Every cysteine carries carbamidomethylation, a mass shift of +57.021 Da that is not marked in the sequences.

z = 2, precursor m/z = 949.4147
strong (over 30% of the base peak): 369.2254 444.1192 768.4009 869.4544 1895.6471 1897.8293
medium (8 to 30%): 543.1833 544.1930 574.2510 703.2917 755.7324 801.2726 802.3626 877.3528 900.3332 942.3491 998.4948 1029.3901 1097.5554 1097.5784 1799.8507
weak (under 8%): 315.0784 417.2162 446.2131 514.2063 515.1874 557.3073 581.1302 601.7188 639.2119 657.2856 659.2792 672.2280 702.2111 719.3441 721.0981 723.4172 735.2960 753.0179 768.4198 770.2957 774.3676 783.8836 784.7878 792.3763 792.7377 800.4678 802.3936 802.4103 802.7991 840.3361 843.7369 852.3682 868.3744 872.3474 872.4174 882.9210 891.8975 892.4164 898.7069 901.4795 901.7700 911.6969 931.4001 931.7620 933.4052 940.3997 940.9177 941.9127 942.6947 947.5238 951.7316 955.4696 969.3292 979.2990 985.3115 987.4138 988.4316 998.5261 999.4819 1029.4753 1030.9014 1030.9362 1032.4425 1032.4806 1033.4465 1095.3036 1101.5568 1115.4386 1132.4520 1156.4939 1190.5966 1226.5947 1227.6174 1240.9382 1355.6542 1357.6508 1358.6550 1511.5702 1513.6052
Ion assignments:
y3: 369.2254
y5: 557.3073
y7: 768.4009
y8: 869.4544
y9: 998.4948
y10: 1097.5554
y11: 1226.5947
y12: 1355.6542
y14++: 792.3763
b2: 315.0784
b3: 444.1192
b4: 543.1833
b5: 672.2280
b6: 801.2726
b7: 900.3332
b8: 1029.3901
y13-NH3++: 719.3441
b5-H3PO4: 574.2510
b6-H3PO4: 703.2917
b7-H3PO4: 802.3626
b8-H3PO4: 931.4001
b9-H3PO4: 1032.4425
b13-H2O: 1511.5702
a7: 872.3474
precursor-H2O++: 940.3997
precursor-NH3++: 940.9177
precursor: 1897.8293
Top candidate: S(+79.97)FEVEEVETPNSTPPR (99%)
Mods: phosphorylation on S1 | Monoisotopic mass: 1896.8143 Da | Intensity explained: 52% | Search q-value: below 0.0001 | From protein: Septin-9 (SEPTIN9, Q9UHD8) | Residues: 30-45 | Organism: Homo sapiens

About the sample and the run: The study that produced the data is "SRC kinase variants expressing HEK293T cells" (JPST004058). The sample under study is from Homo sapiens. Conditions of this sample: strain: HEK293T; material: cell lysate; extract: TiO2 phosphopeptide enrichment. Enzymatic digestion was performed using trypsin.